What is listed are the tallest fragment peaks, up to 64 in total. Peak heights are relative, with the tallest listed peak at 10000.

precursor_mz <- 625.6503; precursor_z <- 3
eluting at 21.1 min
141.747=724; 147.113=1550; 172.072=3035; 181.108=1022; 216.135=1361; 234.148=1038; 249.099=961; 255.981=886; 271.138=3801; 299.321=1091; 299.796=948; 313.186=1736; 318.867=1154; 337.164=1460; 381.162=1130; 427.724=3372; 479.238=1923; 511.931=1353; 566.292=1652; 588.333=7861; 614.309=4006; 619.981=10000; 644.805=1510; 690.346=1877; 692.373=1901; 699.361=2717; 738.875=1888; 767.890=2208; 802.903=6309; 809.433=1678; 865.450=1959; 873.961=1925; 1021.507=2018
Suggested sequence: NGVAHQLSVDHEPSKEK
Match probability: 90%
Modified residues: none | Calculated monoisotopic mass: 1873.9282 Da | Mass error: +0.4 ppm | Intensity explained: 63% | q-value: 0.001 | Protein match: Probable protein phosphatase 2C 58 (At4g28400, Q93YW5) | Protein positions: 156-172 | Taxon: Arabidopsis thaliana | Observed mass: 1873.929 Da | Order not fixed by the main ion series: N1-G2, A4-H5, Q6-D10, H11-E12, P13-E16
Annotated peaks:
147.113: y1
172.072: b2
216.135: internal SK
271.138: b3
313.186: internal PSK
337.164: internal AHQ
427.724: y7 2+
479.238: b5
588.333: y5
619.981: precursor-NH3 3+
690.346: y12-NH3 2+
699.361: y6-H2O
802.903: y14 2+
1021.507: b10

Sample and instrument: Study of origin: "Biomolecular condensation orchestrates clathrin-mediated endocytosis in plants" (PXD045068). The sample was obtained from Arabidopsis thaliana. Sample details: strain: PSB-D; material: cell suspension culture. Cleaved with trypsin. Spectrometer: Q Exactive.